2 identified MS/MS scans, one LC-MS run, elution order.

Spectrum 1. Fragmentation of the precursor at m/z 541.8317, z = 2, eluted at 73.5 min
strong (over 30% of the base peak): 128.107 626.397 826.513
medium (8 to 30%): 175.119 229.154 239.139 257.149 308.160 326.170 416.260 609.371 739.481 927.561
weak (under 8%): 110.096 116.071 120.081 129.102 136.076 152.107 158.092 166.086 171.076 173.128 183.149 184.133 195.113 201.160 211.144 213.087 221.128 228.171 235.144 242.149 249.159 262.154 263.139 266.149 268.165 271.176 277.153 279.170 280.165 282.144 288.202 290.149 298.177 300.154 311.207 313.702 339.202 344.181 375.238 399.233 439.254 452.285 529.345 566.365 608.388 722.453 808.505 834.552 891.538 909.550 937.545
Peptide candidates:
* (ac)-LTSLPLGALR [0.99]
Peak annotations: 626.397: y6 | 826.513: y8 | 128.107: a1 | 326.170: b3-H2O | 927.561: y9 | 239.139: b2-H2O | 739.481: y7 | 229.154: a2 | 257.149: b2 | 175.119: y1 | 416.260: y4 | 609.371: y6-NH3 | 313.702: y6++ | 529.345: y5 | 183.149: int(LP-CO) | 211.144: int(LP) | 339.202: int(PLGA) | 268.165: int(PLG) | 344.181: b3 | 298.177: int(SLP) | 280.165: int(SLP-H2O) | 452.285: int(PLGAL) | 909.550: y9-H2O | 722.453: y7-NH3 | 288.202: y2 | 271.176: y2-NH3 | 399.233: y4-NH3 | 439.254: b4-H2O | 242.149: int(LGA) | 158.092: y1-NH3 | 808.505: y8-H2O

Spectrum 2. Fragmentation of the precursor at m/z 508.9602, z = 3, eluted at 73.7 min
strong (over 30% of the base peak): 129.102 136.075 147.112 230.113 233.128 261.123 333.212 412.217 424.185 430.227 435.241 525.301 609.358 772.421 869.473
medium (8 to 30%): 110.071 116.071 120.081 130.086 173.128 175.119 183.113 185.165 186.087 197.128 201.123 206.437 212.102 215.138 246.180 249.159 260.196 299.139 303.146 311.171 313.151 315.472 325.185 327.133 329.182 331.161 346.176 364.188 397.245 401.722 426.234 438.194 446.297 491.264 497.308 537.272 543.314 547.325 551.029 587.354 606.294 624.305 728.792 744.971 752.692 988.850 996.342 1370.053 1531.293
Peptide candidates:
* VTQTLIPYYISVK [0.99]
Peak annotations: 869.473: y7 | 261.123: int(PY) | 233.128: int(PY-CO) | 424.185: int(PYY) | 412.217: b4-H2O | 609.358: y5 | 772.421: y6 | 435.241: y7++ | 333.212: y3 | 136.075: immonium Y | 430.227: b4 | 230.113: int(TQ) | 147.112: y1 | 129.102: y1-H2O | 525.301: b5-H2O | 212.102: int(TQ-H2O) | 215.138: y4-NH3++ | 313.151: int(TQT-H2O) | 446.297: y4 | 183.113: b2-H2O | 201.123: b2 | 173.128: a2 | 426.234: y7-H2O++ | 346.176: int(YIS-H2O) | 130.086: y1-NH3 | 364.188: int(YIS) | 246.180: y2 | 311.171: b3-H2O | 331.161: int(TQT) | 299.139: int(YY-CO) | 543.314: b5 | 327.133: int(YY) | 329.182: b3 | 537.272: int(IPYY)

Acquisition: The sample under study is from Homo sapiens. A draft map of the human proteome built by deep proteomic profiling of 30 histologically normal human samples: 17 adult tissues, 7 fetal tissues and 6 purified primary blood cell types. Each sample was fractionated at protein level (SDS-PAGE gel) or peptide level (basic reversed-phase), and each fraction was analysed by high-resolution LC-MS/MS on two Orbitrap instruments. Recorded for this sample: clinical group: histologically normal; time: adult; material: platelets; extract: SDS-PAGE gel protein fractionation; method: gel fractionation, LTQ Orbitrap Elite; fraction: 04. Peptides were generated by digestion with trypsin. The technique used to fragment the peptides was HCD.